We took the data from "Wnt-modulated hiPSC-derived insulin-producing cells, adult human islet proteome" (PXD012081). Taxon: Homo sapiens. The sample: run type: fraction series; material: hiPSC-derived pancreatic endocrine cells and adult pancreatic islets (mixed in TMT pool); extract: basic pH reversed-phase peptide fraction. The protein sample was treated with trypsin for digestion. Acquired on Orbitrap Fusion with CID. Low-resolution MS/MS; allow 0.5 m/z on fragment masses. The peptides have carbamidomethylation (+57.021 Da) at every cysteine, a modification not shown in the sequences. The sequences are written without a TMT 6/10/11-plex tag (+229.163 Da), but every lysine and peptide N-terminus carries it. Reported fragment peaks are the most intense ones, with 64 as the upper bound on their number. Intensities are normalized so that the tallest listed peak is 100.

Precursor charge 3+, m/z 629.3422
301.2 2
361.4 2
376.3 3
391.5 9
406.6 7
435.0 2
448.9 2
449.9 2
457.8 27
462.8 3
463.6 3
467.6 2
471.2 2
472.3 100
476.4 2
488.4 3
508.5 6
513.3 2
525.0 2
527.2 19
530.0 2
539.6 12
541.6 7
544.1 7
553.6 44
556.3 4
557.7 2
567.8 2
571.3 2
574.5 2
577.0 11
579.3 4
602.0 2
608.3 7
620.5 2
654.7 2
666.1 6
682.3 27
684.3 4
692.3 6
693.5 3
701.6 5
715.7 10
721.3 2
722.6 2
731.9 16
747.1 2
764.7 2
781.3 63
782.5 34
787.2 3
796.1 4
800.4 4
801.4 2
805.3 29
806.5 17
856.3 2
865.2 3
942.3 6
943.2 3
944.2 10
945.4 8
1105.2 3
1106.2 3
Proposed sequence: YGELLHYPQVPGGAR
Probability correct: 99%
Modified residues: only the fixed ones
Theoretical neutral mass: 1885.0049 Da
Explained intensity: 32%
Protein match: FRAS1-related extracellular matrix protein 2 (FREM2, Q5SZK8)
Protein positions: 230-244
Precursor neutral mass: 1885.005 Da
Peaks accounted for: y8 2+ at 391.5, b7 2+ at 553.6, y6 at 556.3, y7 at 684.3, b4 at 692.3, b4 13C at 693.5, b10 2+ at 715.7, y8 at 781.3, b5 at 805.3, b5 13C at 806.5